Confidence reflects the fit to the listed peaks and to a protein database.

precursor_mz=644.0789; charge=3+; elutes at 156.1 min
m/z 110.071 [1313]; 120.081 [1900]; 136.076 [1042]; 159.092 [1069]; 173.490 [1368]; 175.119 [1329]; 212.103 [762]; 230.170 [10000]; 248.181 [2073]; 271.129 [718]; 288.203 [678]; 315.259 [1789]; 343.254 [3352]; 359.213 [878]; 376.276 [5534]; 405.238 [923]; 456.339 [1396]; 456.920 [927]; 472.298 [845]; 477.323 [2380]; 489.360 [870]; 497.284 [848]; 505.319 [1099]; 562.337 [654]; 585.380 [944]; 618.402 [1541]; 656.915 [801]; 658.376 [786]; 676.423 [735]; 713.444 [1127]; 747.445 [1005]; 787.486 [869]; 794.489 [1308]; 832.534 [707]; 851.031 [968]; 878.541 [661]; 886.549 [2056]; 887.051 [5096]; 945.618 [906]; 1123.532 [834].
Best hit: [+229.1629]-LLEQIK[+229.1629]ELEK[+229.1629]
Confidence: 99%
Next best: -
Modified residues: a TMT 6/10/11-plex tag on the N-terminus, a TMT 6/10/11-plex tag on K6 and a TMT 6/10/11-plex tag on K10
Monoisotopic mass: 1929.2119 Da
Intensity explained: 47%
Cleavages seen: 8 of 9
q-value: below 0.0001
Order taken from the database: I5-K6
Interpreted peaks: 376.276 -> y1, 505.319 -> y2, 618.402 -> y3, 747.445 -> y4, 794.489 -> y9²⁺, 343.254 -> b1, 456.339 -> b2, 585.380 -> b3, 713.444 -> b4, 656.915 -> b7²⁺, 315.259 -> a1, 230.170 -> tag ion

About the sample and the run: Sample species: Sus scrofa domesticus. Experimental condition: strain: Large White; material: myocardial tissue. Enzyme used for proteolysis: trypsin. Data were collected with HCD fragmentation on Orbitrap Fusion.